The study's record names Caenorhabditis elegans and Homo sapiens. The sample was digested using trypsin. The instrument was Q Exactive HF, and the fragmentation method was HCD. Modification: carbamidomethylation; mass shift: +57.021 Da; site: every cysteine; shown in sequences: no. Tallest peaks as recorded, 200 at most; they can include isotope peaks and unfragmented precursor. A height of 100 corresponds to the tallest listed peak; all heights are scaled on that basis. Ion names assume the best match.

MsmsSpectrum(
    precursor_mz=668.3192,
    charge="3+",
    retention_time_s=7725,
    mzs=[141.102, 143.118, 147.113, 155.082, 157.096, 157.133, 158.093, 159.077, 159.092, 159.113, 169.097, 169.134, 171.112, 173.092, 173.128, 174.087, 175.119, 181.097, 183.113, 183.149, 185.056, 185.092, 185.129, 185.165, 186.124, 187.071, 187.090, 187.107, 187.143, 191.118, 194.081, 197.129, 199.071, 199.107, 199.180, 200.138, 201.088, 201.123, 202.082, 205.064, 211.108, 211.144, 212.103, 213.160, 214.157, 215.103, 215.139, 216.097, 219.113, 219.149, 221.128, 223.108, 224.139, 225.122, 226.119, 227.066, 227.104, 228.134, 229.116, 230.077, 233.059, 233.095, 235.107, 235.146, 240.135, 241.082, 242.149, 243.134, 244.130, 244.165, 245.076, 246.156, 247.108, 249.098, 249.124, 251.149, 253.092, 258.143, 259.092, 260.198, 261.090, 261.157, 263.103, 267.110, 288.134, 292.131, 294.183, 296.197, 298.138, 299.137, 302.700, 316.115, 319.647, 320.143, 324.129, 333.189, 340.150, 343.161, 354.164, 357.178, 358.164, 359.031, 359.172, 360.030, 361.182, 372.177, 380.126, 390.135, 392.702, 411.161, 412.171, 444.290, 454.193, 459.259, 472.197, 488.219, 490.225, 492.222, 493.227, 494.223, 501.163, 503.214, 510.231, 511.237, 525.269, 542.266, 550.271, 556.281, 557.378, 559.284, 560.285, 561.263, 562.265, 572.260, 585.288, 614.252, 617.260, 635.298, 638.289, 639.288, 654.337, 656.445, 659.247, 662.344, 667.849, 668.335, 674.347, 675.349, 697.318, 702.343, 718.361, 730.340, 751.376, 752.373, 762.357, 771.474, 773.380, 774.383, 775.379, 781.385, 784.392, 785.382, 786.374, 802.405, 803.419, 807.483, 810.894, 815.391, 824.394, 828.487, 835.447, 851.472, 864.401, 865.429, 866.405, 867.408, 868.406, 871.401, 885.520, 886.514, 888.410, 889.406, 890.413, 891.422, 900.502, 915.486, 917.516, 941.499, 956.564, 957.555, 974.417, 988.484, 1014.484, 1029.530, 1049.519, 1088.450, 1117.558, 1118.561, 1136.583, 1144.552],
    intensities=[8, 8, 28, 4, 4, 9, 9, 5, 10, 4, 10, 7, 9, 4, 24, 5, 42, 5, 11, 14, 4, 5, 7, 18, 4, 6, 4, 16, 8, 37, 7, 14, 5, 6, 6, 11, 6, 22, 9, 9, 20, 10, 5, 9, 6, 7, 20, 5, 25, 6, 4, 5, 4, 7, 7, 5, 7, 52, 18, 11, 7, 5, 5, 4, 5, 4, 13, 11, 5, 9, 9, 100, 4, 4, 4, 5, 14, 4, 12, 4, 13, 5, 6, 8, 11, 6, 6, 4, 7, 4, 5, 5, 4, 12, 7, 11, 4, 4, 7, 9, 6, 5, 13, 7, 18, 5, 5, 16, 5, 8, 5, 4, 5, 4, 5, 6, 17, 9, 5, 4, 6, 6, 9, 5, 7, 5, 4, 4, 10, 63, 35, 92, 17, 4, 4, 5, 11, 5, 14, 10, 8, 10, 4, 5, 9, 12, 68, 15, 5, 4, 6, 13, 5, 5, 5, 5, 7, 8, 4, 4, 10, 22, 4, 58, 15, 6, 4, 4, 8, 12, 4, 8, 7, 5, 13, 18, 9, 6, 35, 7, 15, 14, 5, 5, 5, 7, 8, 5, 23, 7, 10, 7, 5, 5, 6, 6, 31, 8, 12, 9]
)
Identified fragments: 175.119 -> y_1, 246.156 -> y_2, 361.182 -> y_3, 181.097 -> y_3(2+), 490.225 -> y_4, 561.263 -> y_5, 674.347 -> y_6, 802.405 -> y_7, 915.486 -> y_8, 1029.530 -> y_9, 1144.552 -> y_10, 888.410 -> y_15(2+), 635.298 -> y_16(3+), 228.134 -> b_2, 359.172 -> b_3, 488.219 -> b_4, 617.260 -> b_5, 730.340 -> b_6, 974.417 -> b_8, 1088.450 -> b_9, 158.093 -> y_1-17, 784.392 -> y_7-18, 785.382 -> y_7-17, 392.702 -> y_7-18(2+), 211.108 -> b_2-17, 200.138 -> a_2, 316.115 -> AED internal, 340.150 -> LED-18 internal, 343.161 -> DNL internal, 354.164 -> EEL-18 internal, 358.164 -> LED internal, 372.177 -> EEL internal, 390.135 -> MEE internal, 503.214 -> MEEL internal, 562.265 -> y_5 iso1, 675.349 -> y_6 iso1
Top candidate: VQMEELEDNLQIAEDAR, 0.99
Modifications: none
Elemental formula: C82H135N23O33S
Monoisotopic mass: 2001.9313 Da
Precursor mass error: +2.2 ppm
Explained intensity: 33%
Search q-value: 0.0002
Taxon: Caenorhabditis elegans
Precursor neutral mass: 2001.936 Da